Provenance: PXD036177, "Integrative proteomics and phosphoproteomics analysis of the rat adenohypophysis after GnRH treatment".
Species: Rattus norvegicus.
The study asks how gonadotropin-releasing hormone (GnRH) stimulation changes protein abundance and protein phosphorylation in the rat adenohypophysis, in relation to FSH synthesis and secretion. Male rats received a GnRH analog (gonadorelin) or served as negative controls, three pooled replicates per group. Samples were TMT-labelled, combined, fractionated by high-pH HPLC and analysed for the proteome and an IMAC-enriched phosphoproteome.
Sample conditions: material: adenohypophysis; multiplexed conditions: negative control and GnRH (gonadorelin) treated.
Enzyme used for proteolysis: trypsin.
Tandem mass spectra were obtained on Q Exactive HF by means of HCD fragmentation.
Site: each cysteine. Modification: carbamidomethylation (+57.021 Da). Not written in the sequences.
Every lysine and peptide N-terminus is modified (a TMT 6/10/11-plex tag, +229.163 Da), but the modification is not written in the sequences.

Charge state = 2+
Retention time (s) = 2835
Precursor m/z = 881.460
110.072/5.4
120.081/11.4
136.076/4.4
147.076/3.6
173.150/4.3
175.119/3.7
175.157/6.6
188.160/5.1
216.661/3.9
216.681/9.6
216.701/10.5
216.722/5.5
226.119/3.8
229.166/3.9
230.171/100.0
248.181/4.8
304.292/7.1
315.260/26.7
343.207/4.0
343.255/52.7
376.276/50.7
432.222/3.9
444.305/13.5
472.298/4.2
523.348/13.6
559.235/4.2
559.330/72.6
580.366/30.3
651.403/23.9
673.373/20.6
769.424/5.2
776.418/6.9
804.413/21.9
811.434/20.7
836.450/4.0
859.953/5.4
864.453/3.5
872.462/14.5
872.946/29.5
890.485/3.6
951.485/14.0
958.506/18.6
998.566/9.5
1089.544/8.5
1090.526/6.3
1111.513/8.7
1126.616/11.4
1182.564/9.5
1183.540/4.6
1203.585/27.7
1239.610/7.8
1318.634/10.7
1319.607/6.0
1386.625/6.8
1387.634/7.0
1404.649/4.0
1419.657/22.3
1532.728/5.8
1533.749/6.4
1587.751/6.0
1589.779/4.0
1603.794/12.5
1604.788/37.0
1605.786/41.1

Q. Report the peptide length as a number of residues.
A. Peptide length = 11 residues.

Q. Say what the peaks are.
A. F immonium (120.081), whole tag (230.171), a1 (315.260), b1 (343.255), y1 (376.276), b2 (444.305), y2 (523.348), b3 (559.330), y3 (580.366), y4 (651.403), b4 (673.373), a5 (776.418), b5 (804.413), y5 (811.434), precursor-H2O++ (872.462), precursor-NH3++ (872.946), b6 (951.485), y6 (958.506), y7 (1089.544), b7 (1111.513), y8 (1203.585), y10 (1419.657)

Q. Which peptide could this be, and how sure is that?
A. ITDNMFCAGFK 99%

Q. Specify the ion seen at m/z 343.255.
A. m/z 343.255 = b1; the first residue (I), charge 1+.

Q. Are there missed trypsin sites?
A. No, none.